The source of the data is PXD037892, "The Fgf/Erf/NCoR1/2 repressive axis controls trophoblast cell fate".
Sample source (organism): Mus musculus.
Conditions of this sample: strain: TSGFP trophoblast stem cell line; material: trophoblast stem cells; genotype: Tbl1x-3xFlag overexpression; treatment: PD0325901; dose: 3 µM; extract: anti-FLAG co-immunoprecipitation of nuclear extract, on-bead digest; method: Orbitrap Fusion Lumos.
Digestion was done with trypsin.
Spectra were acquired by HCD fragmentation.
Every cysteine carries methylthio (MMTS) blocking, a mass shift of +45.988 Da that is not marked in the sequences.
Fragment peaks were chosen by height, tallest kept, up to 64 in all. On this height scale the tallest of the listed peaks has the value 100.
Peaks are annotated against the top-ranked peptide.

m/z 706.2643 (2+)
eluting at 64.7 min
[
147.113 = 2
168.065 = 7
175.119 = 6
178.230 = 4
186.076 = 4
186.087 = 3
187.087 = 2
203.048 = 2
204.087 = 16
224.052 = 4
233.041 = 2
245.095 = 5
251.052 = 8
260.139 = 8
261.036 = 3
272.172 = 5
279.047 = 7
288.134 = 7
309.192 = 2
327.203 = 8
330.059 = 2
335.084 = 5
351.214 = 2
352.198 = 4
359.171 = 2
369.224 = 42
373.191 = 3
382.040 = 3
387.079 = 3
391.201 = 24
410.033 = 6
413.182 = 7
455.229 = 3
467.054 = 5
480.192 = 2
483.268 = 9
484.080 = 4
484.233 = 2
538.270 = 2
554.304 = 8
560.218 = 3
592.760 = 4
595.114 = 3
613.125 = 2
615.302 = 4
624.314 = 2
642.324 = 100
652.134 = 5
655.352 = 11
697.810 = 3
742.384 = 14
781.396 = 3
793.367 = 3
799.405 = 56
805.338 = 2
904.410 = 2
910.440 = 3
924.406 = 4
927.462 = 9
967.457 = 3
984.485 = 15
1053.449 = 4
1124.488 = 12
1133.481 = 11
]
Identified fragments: [(175.119, "y1"), (272.172, "y2"), (369.224, "y3"), (483.268, "y4"), (554.304, "y5"), (655.352, "y6"), (742.384, "y7"), (799.405, "y8"), (927.462, "y9"), (984.485, "y10"), (1133.481, "y11"), (279.047, "b2"), (613.125, "b5"), (351.214, "y3-H2O"), (352.198, "y3-NH3"), (781.396, "y8-H2O"), (391.201, "y8-H2O(2+)"), (910.440, "y9-NH3"), (455.229, "y9-H2O(2+)"), (967.457, "y10-NH3"), (484.233, "y10-NH3(2+)"), (261.036, "b2-H2O"), (410.033, "b3-H2O"), (467.054, "b4-H2O"), (595.114, "b5-H2O"), (652.134, "b6-H2O"), (251.052, "a2"), (186.087, "internal GQ"), (335.084, "internal CGQ"), (484.080, "internal CCGQ")]
Match: ECCGQGSTANPPR (confidence 99%)
Mods: only the fixed ones; Calculated mass: 1410.5149 Da; Bond coverage: 11 of 12; Measured neutral mass: 1410.514 Da; Order taken from the database: E1-C2